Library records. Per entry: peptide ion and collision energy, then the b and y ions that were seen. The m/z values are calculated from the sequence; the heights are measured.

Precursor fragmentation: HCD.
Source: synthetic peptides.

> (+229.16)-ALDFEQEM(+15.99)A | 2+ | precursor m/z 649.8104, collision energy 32
237.090 = 57 <y2>
301.207 = 10 <b1>
366.133 = 8 <y3>
414.291 = 14 <b2>
494.192 = 2 <y4>
529.318 = 79 <b3>
676.387 = 78 <b4>
805.429 = 100 <b5>
933.488 = 53 <b6>
1062.531 = 36 <b7>

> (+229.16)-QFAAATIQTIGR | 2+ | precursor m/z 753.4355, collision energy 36
175.119 = 31 <y1>
232.140 = 10 <y2>
345.224 = 10 <y3>
358.229 = 100 <b1>
446.272 = 10 <y4>
505.297 = 40 <b2>
574.331 = 11 <y5>
576.334 = 38 <b3>
647.371 = 37 <b4>
687.415 = 11 <y6>
718.409 = 33 <b5>
788.462 = 16 <y7>
819.456 = 54 <b6>
859.500 = 26 <y8>
930.537 = 46 <y9>
932.540 = 19 <b7>
1001.574 = 52 <y10>
1060.599 = 16 <b8>
1148.642 = 91 <y11>
1161.646 = 11 <b9>
1331.752 = 14 <b11>

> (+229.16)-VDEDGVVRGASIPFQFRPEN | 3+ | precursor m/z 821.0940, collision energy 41
133.061 = 7 <y1>
262.103 = 6 <y2>
329.239 = 39 <b1>
359.156 = 46 <y3>
444.266 = 75 <b2>
515.257 = 4 <y4>
550.301 = 22 <b8(2+)>
573.308 = 28 <b3>
578.812 = 4 <b9(2+)>
614.330 = 8 <b10(2+)>
657.846 = 58 <b11(2+)>
662.326 = 8 <y5>
688.335 = 100 <b4>
714.388 = 53 <b12(2+)>
745.357 = 88 <b5>
762.915 = 17 <b13(2+)>
790.384 = 9 <y6>
836.449 = 24 <b14(2+)>
844.425 = 71 <b6>
887.473 = 45 <y16(2+)>
900.478 = 21 <b15(2+)>
937.453 = 6 <y7>
943.493 = 21 <b7>
974.012 = 6 <b16(2+)>
1009.508 = 8 <y18(2+)>
1034.505 = 45 <y8>
1234.621 = 6 <y10>
1362.680 = 11 <y12>

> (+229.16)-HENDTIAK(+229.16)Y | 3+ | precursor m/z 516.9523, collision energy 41
182.081 = 12 <y1>
184.118 = 12 <b1(2+)>
248.639 = 13 <b2(2+)>
305.661 = 40 <b3(2+)>
363.174 = 65 <b4(2+)>
367.229 = 72 <b1>
413.698 = 9 <b5(2+)>
496.272 = 37 <b2>
539.339 = 58 <y2>
610.376 = 100 <y3>
723.460 = 25 <y4>
725.342 = 75 <b4>
824.508 = 6 <y5>
826.389 = 20 <b5>
939.535 = 2 <y6>

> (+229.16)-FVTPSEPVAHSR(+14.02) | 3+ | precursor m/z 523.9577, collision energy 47
189.135 = 37 <y1>
207.116 = 9 <y3(2+)>
242.635 = 4 <y4(2+)>
276.167 = 14 <y2>
340.696 = 2 <y6(2+)>
377.239 = 100 <b1>
413.226 = 17 <y3>
476.307 = 84 <b2>
484.263 = 48 <y4>
577.355 = 71 <b3>
583.331 = 23 <y5>
680.384 = 24 <y6>
761.440 = 8 <b5>
890.482 = 6 <b6>
896.458 = 3 <y8>

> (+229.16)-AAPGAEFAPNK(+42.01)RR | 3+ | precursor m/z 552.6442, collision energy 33
175.119 = 35 <y1>
251.166 = 3 <y3(2+)>
301.207 = 20 <b1>
331.220 = 2 <y2>
356.714 = 26 <y5(2+)>
372.244 = 40 <b2>
392.233 = 8 <y6(2+)>
465.767 = 100 <y7(2+)>
526.319 = 17 <b4>
530.288 = 2 <y8(2+)>
594.318 = 2 <y10(2+)>
597.356 = 23 <b5>
642.844 = 14 <y11(2+)>
678.363 = 8 <y12(2+)>
712.421 = 7 <y5>
726.398 = 56 <b6>
741.407 = 8 <b12(2+)>
783.458 = 2 <y6>
873.467 = 6 <b7>
944.504 = 5 <b8>

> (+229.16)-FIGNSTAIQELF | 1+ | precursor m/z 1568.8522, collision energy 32
377.239 = 21 <b1>
490.323 = 24 <b2>
547.344 = 11 <b3>
661.387 = 27 <b4>
748.419 = 25 <b5>
849.467 = 41 <b6>
920.504 = 100 <b7>
1033.588 = 66 <b8>
1161.646 = 44 <b9>
1290.689 = 55 <b10>
1403.773 = 35 <b11>